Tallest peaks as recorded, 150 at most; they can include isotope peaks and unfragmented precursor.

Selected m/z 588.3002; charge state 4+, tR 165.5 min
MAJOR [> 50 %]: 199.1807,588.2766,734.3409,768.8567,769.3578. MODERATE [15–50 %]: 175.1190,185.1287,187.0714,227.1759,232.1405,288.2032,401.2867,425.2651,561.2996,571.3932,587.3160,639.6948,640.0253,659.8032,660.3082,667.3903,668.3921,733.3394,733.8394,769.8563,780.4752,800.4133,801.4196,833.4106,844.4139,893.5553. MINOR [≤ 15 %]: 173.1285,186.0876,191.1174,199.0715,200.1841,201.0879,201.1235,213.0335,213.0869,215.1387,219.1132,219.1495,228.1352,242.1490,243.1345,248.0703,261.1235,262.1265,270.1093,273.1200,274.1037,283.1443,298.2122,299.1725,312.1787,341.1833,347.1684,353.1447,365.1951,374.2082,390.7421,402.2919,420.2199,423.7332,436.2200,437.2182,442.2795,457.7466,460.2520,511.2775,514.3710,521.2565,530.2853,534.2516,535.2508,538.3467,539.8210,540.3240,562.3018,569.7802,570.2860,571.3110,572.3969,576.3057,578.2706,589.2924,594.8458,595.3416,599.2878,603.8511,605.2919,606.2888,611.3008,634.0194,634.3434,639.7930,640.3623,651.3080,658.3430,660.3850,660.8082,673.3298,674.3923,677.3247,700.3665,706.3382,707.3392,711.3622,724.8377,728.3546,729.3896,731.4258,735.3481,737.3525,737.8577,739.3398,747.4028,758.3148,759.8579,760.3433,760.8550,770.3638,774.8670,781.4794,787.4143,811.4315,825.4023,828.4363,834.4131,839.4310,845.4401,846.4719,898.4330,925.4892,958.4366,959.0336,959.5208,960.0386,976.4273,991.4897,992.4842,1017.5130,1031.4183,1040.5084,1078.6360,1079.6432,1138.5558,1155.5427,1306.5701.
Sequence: GESC(+57.02)PDKQELQGQLIEILHR (99%)
Molecular formula: C99H164N30O34S | Monoisotopic mass: 2349.1747 Da | Intensity explained: 21% | Bond coverage: 13 of 19 | Measured neutral mass: 2349.172 Da | Order taken from the database: G1-E2, P5-E9, G12-Q13
Fragment matches: y1 175.1190, b2 187.0714, b3 274.1037, int(LQG) 299.1725, y2 312.1787, int(PDK) 341.1833, y6++ 390.7421, y3 425.2651, y4 538.3467, y9++ 539.8210, y9++ isotope 540.3240, y10-H2O++ 594.8458, y10-NH3++ 595.3416, y10++ 603.8511, y16+++ 639.6948, y16+++ isotope 640.0253, y16+++ 2nd isotope 640.3623, y11++ 660.3850, y5 667.3903, y5 isotope 668.3921, y6 780.4752, y6 isotope 781.4794, b15-H2O++ 833.4106, y7 893.5553, y16++ 959.0336, b9 1031.4183, y9 1078.6360, y9 isotope 1079.6432, y19-NH3++ 1138.5558
Probable second peptide in the scan: LIAFYDDNHITIDGR, charge 3, m/z 588.30; its peaks: b2 227.1759, y2 232.1405, b3 298.2122, y3 347.1684, y4 460.2520, y5 561.2996, y8 925.4892, y9 1040.5084, y10 1155.5427

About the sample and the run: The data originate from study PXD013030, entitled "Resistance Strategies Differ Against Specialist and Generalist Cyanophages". Sample details: organism: Synechococcus; treatment: cyanophage infection. Peptides were generated by digestion with trypsin. Mass spectrometer: Q Exactive. Fragmentation method: HCD.